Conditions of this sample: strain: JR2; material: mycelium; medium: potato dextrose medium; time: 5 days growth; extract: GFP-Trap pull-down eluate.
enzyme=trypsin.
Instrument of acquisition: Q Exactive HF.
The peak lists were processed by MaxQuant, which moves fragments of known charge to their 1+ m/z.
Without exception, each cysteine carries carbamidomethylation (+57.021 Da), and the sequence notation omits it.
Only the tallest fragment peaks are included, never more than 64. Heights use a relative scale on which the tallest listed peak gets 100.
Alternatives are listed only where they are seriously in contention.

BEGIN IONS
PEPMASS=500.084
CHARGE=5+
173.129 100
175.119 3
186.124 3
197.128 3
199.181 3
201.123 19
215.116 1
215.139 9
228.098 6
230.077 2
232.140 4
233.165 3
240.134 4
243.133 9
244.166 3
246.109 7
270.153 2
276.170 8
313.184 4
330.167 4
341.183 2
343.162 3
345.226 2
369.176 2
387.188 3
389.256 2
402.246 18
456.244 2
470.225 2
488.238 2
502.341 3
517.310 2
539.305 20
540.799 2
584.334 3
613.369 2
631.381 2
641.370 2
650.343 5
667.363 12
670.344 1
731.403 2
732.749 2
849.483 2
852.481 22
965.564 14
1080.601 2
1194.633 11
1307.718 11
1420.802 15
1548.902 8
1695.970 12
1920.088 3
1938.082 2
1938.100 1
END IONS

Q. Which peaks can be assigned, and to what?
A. a2 = 173.129, y1 = 175.119, internal GK = 186.124, b2 = 201.123, y2-NH3 = 215.116, internal LE-CO = 215.139, internal TGS-H2O = 228.098, internal ND = 230.077, y2 = 232.140, internal LE = 243.133, internal TGS = 246.109, y5++ = 270.153, internal FK = 276.170, internal SLE = 330.167, b4-H2O = 341.183, internal LND = 343.162, y3 = 345.226, internal GSLE = 387.188, internal IFK = 389.256, y4 = 402.246, internal LLND = 456.244, internal IFKL = 502.341, y5 = 539.305, y10++ = 540.799, y6-NH3 = 650.343, y6 = 667.363, b7-H2O = 670.344, y8 = 852.481, y9 = 965.564, y10 = 1080.601, y11 = 1194.633, y12 = 1307.718, y13 = 1420.802, y14 = 1548.902, y15 = 1695.970, y17-H2O = 1920.088, y17 = 1938.100

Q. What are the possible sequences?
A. TVTGSLEIFKLLNDLGKQHGIGR (secure, 99%)

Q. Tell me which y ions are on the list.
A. y1, y2, y3, y4, y5, y6, y8, y9, y10, y11, y12, y13, y14, y15 and y17.

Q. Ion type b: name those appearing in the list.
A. b2.

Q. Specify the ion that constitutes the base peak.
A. The peak at m/z 173.129 is the ion a2, which here means the first 2 residues (TV), charge 1+, minus CO.

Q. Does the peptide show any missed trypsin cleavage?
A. Yes, 2: after K10 and K17.